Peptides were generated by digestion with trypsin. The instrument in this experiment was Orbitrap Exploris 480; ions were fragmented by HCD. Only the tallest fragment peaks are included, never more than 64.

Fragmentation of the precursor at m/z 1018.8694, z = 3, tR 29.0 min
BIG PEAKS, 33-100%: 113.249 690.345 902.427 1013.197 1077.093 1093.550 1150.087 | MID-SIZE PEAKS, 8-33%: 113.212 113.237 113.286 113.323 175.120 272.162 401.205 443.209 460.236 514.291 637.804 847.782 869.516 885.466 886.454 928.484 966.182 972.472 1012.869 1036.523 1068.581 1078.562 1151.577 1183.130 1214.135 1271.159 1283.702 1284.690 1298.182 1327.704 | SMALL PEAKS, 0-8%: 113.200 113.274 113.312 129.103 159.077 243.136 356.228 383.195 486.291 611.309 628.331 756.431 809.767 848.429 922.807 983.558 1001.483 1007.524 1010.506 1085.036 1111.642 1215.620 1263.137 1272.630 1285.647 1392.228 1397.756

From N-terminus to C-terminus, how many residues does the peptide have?
Its length is 28 residues.

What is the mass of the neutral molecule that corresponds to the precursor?
Applying (m/z − 1.00728) × 3 yields 3053.586 Da.

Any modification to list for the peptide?
No reportable modification.

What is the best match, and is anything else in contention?
SALELNKINKGDILAAERTDPDMVPGMR (prob. 99%)

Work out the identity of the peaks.
159.077 [b2], 175.120 [y1], 243.136 [internal-LE], 272.162 [b3], 383.195 [b4-H2O], 401.205 [b4], 443.209 [y4-NH3], 460.236 [y4], 514.291 [b5], 611.309 [b6-NH3], 628.331 [b6], 637.804 [y11++], 690.345 [y6], 756.431 [b7], 869.516 [b8], 886.454 [y16++], 902.427 [y8], 928.484 [y25+++], 966.182 [y26+++], 972.472 [y18++], 983.558 [b9], 1012.869 [precursor-H2O+++], 1013.197 [precursor-NH3+++], 1036.523 [y19++], 1068.581 [b20-NH3++], 1077.093 [b20++], 1085.036 [y20-NH3++], 1093.550 [y20++], 1111.642 [b10], 1150.087 [y21++], 1183.130 [b22++], 1214.135 [y22++], 1271.159 [y23++], 1283.702 [b12], 1298.182 [b24++], 1327.704 [y24++], 1392.228 [y25++]